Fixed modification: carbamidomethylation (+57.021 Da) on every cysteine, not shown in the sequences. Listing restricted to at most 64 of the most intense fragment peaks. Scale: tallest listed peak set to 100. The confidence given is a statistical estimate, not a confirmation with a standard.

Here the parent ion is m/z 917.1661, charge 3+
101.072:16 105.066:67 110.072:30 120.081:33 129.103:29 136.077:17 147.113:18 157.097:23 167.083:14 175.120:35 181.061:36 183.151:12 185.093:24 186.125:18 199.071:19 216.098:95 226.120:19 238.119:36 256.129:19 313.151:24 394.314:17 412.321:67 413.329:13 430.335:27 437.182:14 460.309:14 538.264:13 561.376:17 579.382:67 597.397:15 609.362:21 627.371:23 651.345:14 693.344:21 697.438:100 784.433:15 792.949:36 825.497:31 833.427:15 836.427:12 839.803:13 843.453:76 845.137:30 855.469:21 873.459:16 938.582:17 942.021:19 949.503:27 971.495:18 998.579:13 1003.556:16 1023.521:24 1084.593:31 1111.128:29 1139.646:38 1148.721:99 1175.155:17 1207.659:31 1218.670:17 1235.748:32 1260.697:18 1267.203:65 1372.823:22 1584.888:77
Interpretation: SQPSAGPQLNALPDHSPLLQPGLAALR via the M+1 peak
Estimated confidence: high, 90%
Other contenders: none
PTMs: none
Elemental formula: C121H198N36O37
Calculated monoisotopic mass: 2747.4719 Da
Taxon: Homo sapiens
Residues whose order the peaks leave open: S1-Q2, P7-Q8, N10-L12, P13-D14, P17-L18, P21-L26
Marked peaks: imm. Q 101.072 | imm. H 110.072 | internal-PS-CO 157.097 | internal-PS-H2O 167.083 | y1 175.120 | internal-PS 185.093 | b2-NH3 199.071 | b2 216.098 | internal-QP 226.120 | internal-PSA-H2O 238.119 | internal-PSA 256.129 | b3 313.151 | internal-PDHS 437.182 | internal-PSAGPQ 538.264 | y7 697.438 | y15-NH3^2 784.433 | y15^2 792.949 | y8 825.497 | y25^3 845.137 | y9 938.582 | y18^2 942.021 | y19^2 998.579 | y21^2 1111.128 | y22^2 1139.646 | y11 1148.721 | y23^2 1175.155 | y24^2 1218.670 | y12 1235.748 | y25^2 1267.203 | y13 1372.823 | y15 1584.888

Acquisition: Origin (species): Homo sapiens. Proteins were proteolysed with trypsin. Frag. method: HCD.